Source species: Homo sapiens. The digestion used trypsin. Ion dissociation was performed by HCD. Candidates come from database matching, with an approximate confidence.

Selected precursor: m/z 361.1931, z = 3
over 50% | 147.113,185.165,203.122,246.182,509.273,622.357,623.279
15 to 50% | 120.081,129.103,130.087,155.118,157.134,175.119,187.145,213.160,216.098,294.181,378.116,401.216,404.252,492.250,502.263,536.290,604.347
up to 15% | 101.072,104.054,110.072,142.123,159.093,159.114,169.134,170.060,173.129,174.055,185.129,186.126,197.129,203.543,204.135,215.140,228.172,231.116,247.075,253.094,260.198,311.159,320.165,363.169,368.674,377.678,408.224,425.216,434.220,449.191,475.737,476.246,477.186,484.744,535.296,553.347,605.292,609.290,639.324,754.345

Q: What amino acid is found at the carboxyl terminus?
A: Arginine, symbol R.

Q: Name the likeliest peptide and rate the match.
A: LTIDHTPER (confidence 99%)

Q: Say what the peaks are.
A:
immonium H 110.072
y1 175.119
a2 187.145
b2-H2O 197.129
b2 215.140
y5-H2O++ 311.159
y5++ 320.165
y6-H2O++ 368.674
y6++ 377.678
y3 401.216
y7-H2O++ 425.216
y7++ 434.220
y8-H2O++ 475.737
y8++ 484.744
y4 502.263
y5 639.324
y6 754.345

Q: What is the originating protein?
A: Protein phosphatase Mn(2+)-dependent 1K (PPM1K, Q8N3J5), residues 222 to 230.

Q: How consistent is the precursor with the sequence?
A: The m/z should be 361.1927 in theory, so the error is +1.0 ppm.

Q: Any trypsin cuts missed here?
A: No missed cleavages.

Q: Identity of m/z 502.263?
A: m/z: 502.263 | Ion: y4 | Description: the last 4 residues (TPER), charge 1+